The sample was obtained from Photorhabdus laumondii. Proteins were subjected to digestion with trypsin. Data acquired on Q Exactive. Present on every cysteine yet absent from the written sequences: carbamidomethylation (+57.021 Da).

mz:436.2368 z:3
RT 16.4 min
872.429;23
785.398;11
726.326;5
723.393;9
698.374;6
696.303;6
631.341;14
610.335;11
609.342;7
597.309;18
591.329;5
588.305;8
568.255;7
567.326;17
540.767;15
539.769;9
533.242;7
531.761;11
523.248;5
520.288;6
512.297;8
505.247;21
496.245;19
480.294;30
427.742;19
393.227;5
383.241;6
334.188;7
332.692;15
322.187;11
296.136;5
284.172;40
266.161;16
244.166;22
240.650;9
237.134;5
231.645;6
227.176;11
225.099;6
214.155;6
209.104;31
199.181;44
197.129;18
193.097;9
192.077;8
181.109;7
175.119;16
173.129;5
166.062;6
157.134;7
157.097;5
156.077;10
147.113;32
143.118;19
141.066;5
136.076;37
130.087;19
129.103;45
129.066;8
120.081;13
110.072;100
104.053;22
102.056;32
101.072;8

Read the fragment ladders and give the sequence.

The precursor m/z of 436.2368 at charge 3+ translates to a neutral mass of 1305.689 Da.

y series from the C-terminal end, starting value H2O + H+ (19.018):
y1 147.113: +128.095 = K
y2 284.172: +137.059 = H
y3 383.241: +99.069 = V
y4 480.294: +97.053 = P
y5 567.326: +87.032 = S
y7 785.398: +218.072 = a gap consistent with A + M(+15.99), or M + S
y8 872.429: +87.031 = S
Gap from the last y ion to MH+: 434.27 = a gap of unknown composition

Stepping through the b ions from the N-terminus, beginning from a proton (1.007):
b2 227.176: +226.169 = possibly L/I + L/I
b? 609.342: +382.166 = a gap of unknown composition

b 227.176 plus y 872.429 differs from the neutral mass plus two protons by 208.10 = a gap consistent with A + H
b 609.342 plus y 785.398 differs from the neutral mass plus two protons by 87.04 = S
b 609.342 plus y 567.326 differs from the neutral mass plus two protons by 131.04 = M

Result: {226.169}{208.10}SSMSPVHK, incomplete where a mass is shown.

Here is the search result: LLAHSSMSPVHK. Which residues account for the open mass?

The gap of 226.169 is LL, calculated 226.168.
The gap of 208.10 is AH, calculated 208.096.
Whole peptide: calculated 1305.686 Da, measured 1305.689.

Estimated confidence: 0.99
Fragment assignments: 147.113 [y1]; 284.172 [y2]; 383.241 [y3]; 480.294 [y4]; 240.650 [y4++]; 567.326 [y5]; 785.398 [y7]; 872.429 [y8]; 505.247 [y9++]; 540.767 [y10++]; 597.309 [y11++]; 227.176 [b2]; 609.342 [b6]; 129.103 [y1-H2O]; 130.087 [y1-NH3]; 266.161 [y2-H2O]; 496.245 [y9-H2O++]; 531.761 [y10-H2O++]; 588.305 [y11-H2O++]; 591.329 [b6-H2O]; 199.181 [a2]; 181.109 [AH-CO internal]; 197.129 [PV internal]; 209.104 [AH internal]; 225.099 [HS internal]; 237.134 [VH internal]; 296.136 [AHS internal]; 322.187 [LAH internal]; 334.188 [PVH internal]; 104.053 [imm. M]; 110.072 [imm. H]